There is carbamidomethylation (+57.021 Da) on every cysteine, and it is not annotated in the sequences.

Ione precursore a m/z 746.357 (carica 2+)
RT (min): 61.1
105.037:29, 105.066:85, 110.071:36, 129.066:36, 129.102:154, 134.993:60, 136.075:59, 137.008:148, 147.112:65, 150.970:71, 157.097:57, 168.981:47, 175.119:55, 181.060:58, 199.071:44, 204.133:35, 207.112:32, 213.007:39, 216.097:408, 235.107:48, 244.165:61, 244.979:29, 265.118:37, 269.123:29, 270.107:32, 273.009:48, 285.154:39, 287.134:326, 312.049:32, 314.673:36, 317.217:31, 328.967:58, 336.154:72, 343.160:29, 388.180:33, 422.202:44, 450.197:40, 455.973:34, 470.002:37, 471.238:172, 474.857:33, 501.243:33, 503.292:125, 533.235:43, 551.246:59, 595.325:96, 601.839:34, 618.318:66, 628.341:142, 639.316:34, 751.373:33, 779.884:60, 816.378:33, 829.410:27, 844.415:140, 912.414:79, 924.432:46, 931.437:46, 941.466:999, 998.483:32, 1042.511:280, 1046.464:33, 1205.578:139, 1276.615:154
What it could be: {"SQAYTPPEDLQSR": 0.99}
Modified residues: none
Monoisotopic mass: 1490.7001 Da
Explained intensity: 62%
Cleavages seen: 8 of 12
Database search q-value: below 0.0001
From protein: Large ribosomal subunit protein mL50 (MRPL50, F7HT84)
Location: 57-69
Protein's organism: Macaca mulatta
Neutral mass: 1490.699 Da
Peak identities:
105.037:29 [unknown], 105.066:85 [unknown], 110.071:36 [unknown], 129.066:36 [unknown], 129.102:154 [unknown], 134.993:60 [unknown], 136.075:59 [Y immonium], 137.008:148 [unknown], 147.112:65 [unknown], 150.970:71 [unknown], 157.097:57 [unknown], 168.981:47 [unknown], 175.119:55 [y1], 181.060:58 [unknown], 199.071:44 [b2-17], 204.133:35 [unknown], 207.112:32 [int. AY-28], 213.007:39 [unknown], 216.097:408 [b2], 235.107:48 [int. AY], 244.165:61 [unknown], 244.979:29 [unknown], 265.118:37 [int. YT], 269.123:29 [b3-18], 270.107:32 [b3-17], 273.009:48 [unknown], 285.154:39 [unknown], 287.134:326 [b3], 312.049:32 [unknown], 314.673:36 [unknown], 317.217:31 [unknown], 328.967:58 [unknown], 336.154:72 [int. AYT], 343.160:29 [unknown], 388.180:33 [unknown], 422.202:44 [a4], 450.197:40 [b4], 455.973:34 [unknown], 470.002:37 [unknown], 471.238:172 [y8^2], 474.857:33 [unknown], 501.243:33 [unknown], 503.292:125 [y4], 533.235:43 [b5-18], 551.246:59 [b5], 595.325:96 [unknown], 601.839:34 [unknown], 618.318:66 [y5], 628.341:142 [unknown], 639.316:34 [unknown], 751.373:33 [unknown], 779.884:60 [unknown], 816.378:33 [unknown], 829.410:27 [unknown], 844.415:140 [y7], 912.414:79 [unknown], 924.432:46 [y8-17], 931.437:46 [unknown], 941.466:999 [y8], 998.483:32 [unknown], 1042.511:280 [y9], 1046.464:33 [unknown], 1205.578:139 [y10], 1276.615:154 [y11]

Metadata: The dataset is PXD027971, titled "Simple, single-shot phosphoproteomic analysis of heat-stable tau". Species listed for the study: Macaca mulatta and Rattus norvegicus. Sample conditions: material: dorsolateral prefrontal cortex; time: 15.5 years of age; age group: young; extract: heat-stable fraction, total lysate (unenriched). Digestion: trypsin. Spectrometer: Q Exactive.